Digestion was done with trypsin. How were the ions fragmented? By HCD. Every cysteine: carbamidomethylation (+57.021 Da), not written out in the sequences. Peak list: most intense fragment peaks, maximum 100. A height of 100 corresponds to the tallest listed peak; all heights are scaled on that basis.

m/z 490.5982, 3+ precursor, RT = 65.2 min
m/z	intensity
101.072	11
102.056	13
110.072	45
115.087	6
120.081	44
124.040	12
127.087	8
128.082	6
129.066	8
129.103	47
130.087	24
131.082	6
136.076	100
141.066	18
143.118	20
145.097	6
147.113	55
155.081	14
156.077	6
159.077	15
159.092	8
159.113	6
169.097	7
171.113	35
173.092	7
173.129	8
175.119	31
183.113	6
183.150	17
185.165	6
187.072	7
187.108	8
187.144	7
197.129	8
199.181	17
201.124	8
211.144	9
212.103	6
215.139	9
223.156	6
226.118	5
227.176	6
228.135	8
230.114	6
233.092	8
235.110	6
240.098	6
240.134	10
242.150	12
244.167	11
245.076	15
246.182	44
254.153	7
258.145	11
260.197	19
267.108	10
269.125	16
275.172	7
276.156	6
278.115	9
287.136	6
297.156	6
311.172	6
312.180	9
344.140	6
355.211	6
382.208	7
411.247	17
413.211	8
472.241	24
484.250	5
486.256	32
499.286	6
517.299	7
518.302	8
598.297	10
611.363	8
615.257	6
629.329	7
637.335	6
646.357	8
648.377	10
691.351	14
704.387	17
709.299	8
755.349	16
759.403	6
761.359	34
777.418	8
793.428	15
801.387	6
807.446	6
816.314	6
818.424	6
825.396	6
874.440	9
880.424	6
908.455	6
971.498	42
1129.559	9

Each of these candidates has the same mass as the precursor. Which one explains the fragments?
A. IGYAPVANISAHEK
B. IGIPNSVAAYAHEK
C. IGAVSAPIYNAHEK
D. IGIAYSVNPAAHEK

The answer is C, IGAVSAPIYNAHEK.

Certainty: very strong, 99%
Marked peaks:
m/z 147.113: y1 +K
m/z 276.156: y2 +E
m/z 413.211: y3 +H
m/z 484.250: y4 +A
m/z 598.297: y5 +N
m/z 761.359: y6 +Y
m/z 874.440: y7 +I
m/z 971.498: y8 +P
m/z 486.256: y8++
m/z 1129.559: y10 +SA
m/z 171.113: b2 +IG
m/z 242.150: b3 +A
m/z 499.286: b6 +VSA
m/z 129.103: y1-H2O
m/z 130.087: y1-NH3
m/z 258.145: y2-H2O
m/z 143.118: a2
m/z 228.135: internal GAV
m/z 102.056: E immonium
m/z 110.072: H immonium
m/z 136.076: Y immonium